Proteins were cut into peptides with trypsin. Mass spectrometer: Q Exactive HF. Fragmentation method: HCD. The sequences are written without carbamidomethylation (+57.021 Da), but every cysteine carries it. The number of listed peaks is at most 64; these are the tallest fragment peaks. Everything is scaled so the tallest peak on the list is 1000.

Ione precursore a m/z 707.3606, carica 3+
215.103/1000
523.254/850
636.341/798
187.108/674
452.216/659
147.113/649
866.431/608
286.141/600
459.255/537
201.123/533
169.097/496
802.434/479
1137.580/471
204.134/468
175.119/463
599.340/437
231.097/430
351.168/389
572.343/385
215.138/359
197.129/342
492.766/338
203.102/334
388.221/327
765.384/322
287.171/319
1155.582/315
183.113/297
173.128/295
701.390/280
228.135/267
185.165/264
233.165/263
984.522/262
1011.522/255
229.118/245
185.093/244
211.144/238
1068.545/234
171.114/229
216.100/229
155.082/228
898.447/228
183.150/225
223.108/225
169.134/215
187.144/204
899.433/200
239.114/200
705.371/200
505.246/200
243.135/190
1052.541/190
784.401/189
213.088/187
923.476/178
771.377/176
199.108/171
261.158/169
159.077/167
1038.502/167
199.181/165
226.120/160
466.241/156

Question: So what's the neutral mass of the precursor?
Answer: 2119.060 Da, obtained as 3 × (m/z − 1.00728).

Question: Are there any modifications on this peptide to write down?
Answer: Yes, the peptide bears oxidation on M19.

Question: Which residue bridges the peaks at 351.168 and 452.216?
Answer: The gap comes to 101.048. The residue that fits is threonine (T), residue mass 101.048.

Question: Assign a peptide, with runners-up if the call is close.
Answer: VDAFITHGGLGSVTELATM[Oxidation]GK, 99%

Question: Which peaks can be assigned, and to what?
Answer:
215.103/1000 b2
523.254/850 y5
636.341/798 y6
187.108/674 a2
452.216/659 y4
147.113/649 y1
866.431/608 y8
286.141/600 b3
459.255/537 y5-CH4SO
201.123/533 VT internal
169.097/496 ?
802.434/479 y8-CH4SO
1137.580/471 b12-H2O
204.134/468 y2
175.119/463 ?
599.340/437 ?
231.097/430 TE internal
351.168/389 y3
572.343/385 y6-CH4SO
215.138/359 IT internal
197.129/342 IT-H2O internal
492.766/338 ?
203.102/334 TE-CO internal
388.221/327 y4-CH4SO
765.384/322 y7
287.171/319 y3-CH4SO
1155.582/315 b12
183.113/297 VT-H2O internal
173.128/295 VT-CO internal
701.390/280 ?
228.135/267 GGL internal
185.165/264 ?
233.165/263 FI-CO internal
984.522/262 ?
1011.522/255 b10
229.118/245 ?
185.093/244 ?
211.144/238 ?
1068.545/234 b11
171.114/229 GL internal
216.100/229 ?
155.082/228 ?
898.447/228 b9
183.150/225 ?
223.108/225 ?
169.134/215 ?
187.144/204 IT-CO internal
899.433/200 ?
239.114/200 TH internal
705.371/200 ?
505.246/200 y5-H2O
243.135/190 EL internal
1052.541/190 y10
784.401/189 b7
213.088/187 TE-H2O internal
923.476/178 ?
771.377/176 ?
199.108/171 ?
261.158/169 FI internal
159.077/167 ?
1038.502/167 ?
199.181/165 ?
226.120/160 ?
466.241/156 ?

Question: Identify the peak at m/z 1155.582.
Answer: Peak m/z 1155.582 -> b12: the first 12 residues (VDAFITHGGLGS), charge 1+.

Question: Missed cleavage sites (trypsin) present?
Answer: The peptide contains none.

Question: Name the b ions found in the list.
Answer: b2, b3, b7, b9, b10, b11 and b12.

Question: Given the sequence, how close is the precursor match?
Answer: The computed m/z is 707.3613; the error is therefore -0.9 ppm.